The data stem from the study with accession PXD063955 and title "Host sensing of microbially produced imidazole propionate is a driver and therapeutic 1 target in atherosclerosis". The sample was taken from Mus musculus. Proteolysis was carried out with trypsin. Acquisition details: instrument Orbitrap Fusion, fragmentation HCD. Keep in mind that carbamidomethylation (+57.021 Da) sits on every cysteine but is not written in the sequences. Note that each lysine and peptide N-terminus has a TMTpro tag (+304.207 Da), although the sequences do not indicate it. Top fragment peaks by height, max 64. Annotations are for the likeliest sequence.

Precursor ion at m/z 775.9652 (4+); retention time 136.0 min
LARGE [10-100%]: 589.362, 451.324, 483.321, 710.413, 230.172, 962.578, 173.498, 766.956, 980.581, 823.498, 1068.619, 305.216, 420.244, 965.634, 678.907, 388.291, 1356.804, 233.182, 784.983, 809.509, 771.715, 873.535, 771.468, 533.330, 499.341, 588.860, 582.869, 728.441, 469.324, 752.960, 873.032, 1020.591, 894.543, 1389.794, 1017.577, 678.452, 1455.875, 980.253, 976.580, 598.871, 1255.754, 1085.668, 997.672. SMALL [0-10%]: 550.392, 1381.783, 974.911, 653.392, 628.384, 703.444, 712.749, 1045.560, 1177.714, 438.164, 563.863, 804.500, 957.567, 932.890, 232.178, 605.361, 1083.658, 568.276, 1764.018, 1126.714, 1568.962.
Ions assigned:
451.324,y1
997.672,y3
499.341,y3++
1126.714,y4
563.863,y4++
1255.754,y5
628.384,y5++
1356.804,y6
678.907,y6++
1455.875,y7
728.441,y7++
1568.962,y8
784.983,y8++
962.578,y12++
1068.619,y14++
712.749,y14+++
894.543,y16+++
420.244,b1
533.330,b2
965.634,b3
483.321,b3++
1177.714,b5
589.362,b5++
653.392,b7++
710.413,b8++
766.956,b9++
823.498,b10++
873.032,b11++
771.468,parent-H2O++++
771.715,parent-NH3++++
568.276,internal PN[+0.9840]GANI
305.216,cleaved tag
873.535,b11++ 13C
Ranked matches:
1) DLKPN[+0.9840]GANILVTEENKK 98%
Mods: deamidation on N5
Theoretical neutral mass: 3099.8286 Da
Error: +1.0 ppm
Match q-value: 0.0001
Species: Mus musculus
Order not shown by the fragments: P4-N5, G6-A7, N15-K16